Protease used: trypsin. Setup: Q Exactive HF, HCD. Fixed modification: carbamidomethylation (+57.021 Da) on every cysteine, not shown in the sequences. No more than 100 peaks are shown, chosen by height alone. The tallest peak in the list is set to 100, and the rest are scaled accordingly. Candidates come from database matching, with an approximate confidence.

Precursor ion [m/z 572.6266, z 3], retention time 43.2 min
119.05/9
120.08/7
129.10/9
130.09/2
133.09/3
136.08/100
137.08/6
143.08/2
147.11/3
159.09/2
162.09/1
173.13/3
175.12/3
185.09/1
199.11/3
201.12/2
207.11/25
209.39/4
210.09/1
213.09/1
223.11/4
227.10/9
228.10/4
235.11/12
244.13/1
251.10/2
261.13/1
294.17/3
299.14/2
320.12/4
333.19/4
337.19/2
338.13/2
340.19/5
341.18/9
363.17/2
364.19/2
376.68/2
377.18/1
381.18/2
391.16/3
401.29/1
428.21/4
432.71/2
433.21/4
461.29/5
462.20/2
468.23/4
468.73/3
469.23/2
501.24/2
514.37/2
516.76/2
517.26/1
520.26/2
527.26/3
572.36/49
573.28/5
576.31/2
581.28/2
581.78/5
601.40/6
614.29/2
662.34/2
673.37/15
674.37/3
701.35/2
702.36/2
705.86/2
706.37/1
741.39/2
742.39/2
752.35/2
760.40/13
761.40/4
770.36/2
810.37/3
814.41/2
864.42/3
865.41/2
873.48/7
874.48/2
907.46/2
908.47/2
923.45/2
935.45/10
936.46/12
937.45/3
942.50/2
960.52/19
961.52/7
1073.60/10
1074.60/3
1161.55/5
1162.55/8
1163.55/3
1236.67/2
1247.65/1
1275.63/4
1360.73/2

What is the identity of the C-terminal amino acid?
It is lysine (K).

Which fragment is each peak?
y1+ +K (147.11), y2+ +W (333.19), y3+ +K (461.29), y4+ +D (576.31), y5+ +P (673.37), y5++ (337.19), y6+ +S (760.40), y7+ +L (873.48), y8+ +S (960.52), y9+ +L (1073.60), y10+ +Y (1236.67), y11++ +S (662.34), y12++ +S (705.86), y13++ +A (741.39), b2+ +YA (235.11), y1-H2O+ (129.10), y1-NH3+ (130.09), y8-H2O+ (942.50), b5-H2O+ (462.20), a2+ (207.11), int. AA (143.08), int. LS-CO (173.13), int. SP (185.09), int. LS (201.12), int. PD (213.09), int. SY-CO (223.11), int. DK (244.13), int. SY (251.10), int. SSY-H2O (320.12), int. SSY (338.13), int. PDK (341.18), int. SYL (364.19), int. SPDK (428.21), int. PDKW (527.26), immonium Y (136.08), immonium W (159.09), immonium Y isotope (137.08), y5+ isotope (674.37), y6+ isotope (761.40), y7+ isotope (874.48), y8+ isotope (961.52), y9+ isotope (1074.60)

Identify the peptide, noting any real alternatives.
YAASSYLSLSPDKWK
Match probability: 99%

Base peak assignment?
The peak at m/z 136.08 is assigned to immonium Y, which represents the immonium ion of tyrosine.